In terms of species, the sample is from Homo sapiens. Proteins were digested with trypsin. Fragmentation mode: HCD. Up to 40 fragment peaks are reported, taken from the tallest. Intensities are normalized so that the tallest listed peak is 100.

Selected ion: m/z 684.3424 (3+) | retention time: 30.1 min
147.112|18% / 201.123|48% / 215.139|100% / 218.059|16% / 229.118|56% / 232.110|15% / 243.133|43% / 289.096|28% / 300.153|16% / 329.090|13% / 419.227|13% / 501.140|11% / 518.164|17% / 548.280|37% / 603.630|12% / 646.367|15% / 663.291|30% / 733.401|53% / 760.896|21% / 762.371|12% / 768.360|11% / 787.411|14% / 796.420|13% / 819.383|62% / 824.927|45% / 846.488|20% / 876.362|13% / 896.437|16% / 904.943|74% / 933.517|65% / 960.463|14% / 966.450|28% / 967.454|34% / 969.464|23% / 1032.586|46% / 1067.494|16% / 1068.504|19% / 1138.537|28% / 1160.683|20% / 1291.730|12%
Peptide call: LEC(+57.02)GANDMKVSLGKC(+57.02)QLK
Certainty: confident
Competing matches: -
PTMs: carbamidomethylation on C3 and carbamidomethylation on C15
Calculated monoisotopic mass: 2050.0010 Da
Mass error: +2.2 ppm
Matched intensity: 66%
Bonds covered: 13 of 17
Source protein: Uromodulin (UMOD, P07911)
Precursor neutral mass: 2050.005 Da
Fragment assignments:
147.112|18% [y1] / 201.123|48% [int(SL)] / 215.139|100% [a2] / 218.059|16% [int(C(+57.02)G)] / 229.118|56% [?] / 232.110|15% [?] / 243.133|43% [b2] / 289.096|28% [int(C(+57.02)Q)] / 300.153|16% [?] / 329.090|13% [?] / 419.227|13% [?] / 501.140|11% [?] / 518.164|17% [?] / 548.280|37% [y4] / 603.630|12% [y16^3+] / 646.367|15% [y11^2+] / 663.291|30% [?] / 733.401|53% [y6] / 760.896|21% [y13^2+] / 762.371|12% [?] / 768.360|11% [?] / 787.411|14% [y14-H2O^2+] / 796.420|13% [y14^2+] / 819.383|62% [?] / 824.927|45% [y15^2+] / 846.488|20% [y7] / 876.362|13% [?] / 896.437|16% [y16-NH3^2+] / 904.943|74% [y16^2+] / 933.517|65% [y8] / 960.463|14% [y17-H2O^2+] / 966.450|28% [?] / 967.454|34% [?] / 969.464|23% [y17^2+] / 1032.586|46% [y9] / 1067.494|16% [?] / 1068.504|19% [?] / 1138.537|28% [?] / 1160.683|20% [y10] / 1291.730|12% [y11]